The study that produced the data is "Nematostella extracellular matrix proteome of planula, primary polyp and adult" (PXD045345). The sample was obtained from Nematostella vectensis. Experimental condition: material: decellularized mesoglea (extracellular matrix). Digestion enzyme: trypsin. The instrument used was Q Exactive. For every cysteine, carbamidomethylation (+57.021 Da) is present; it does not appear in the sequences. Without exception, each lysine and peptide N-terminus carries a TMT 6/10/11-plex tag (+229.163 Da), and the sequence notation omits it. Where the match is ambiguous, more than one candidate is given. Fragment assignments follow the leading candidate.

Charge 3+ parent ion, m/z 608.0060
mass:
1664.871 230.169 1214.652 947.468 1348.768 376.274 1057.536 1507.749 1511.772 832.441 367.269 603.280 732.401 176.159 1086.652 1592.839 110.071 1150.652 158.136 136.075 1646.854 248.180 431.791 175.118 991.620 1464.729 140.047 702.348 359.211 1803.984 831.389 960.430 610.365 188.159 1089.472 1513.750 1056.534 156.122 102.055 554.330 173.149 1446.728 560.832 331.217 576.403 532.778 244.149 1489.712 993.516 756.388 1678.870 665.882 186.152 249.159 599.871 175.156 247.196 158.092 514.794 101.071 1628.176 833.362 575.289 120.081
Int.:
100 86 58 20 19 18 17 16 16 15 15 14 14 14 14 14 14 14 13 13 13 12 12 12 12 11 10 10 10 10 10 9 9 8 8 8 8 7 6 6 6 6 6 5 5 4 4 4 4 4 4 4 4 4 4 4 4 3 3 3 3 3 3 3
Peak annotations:
376.274: y1 +K
367.269: y2^2 +K
431.791: y3^2 +E
991.620: y4 +E
560.832: y5^2 +E
610.365: y6^2 +V
1348.768: y7 +E
732.401: y8^2 +D
359.211: b1 +E
603.280: b3 +DE
702.348: b4 +V
831.389: b5 +E
960.430: b6 +E
1089.472: b7 +E
1446.728: b8 +K
665.882: y7-18^2
331.217: a1
575.289: a3
102.055: E immonium
230.169: tag ion
Top hit: EDEVEEEKK (0.99)
PTMs: only the fixed ones; Mass error: -0.8 ppm; Intensity explained: 35%; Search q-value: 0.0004; Protein: Histidine kinase/HSP90-like ATPase domain-containing protein (NEMVEDRAFT_v1g181671, A7RT97); Taxon: Nematostella vectensis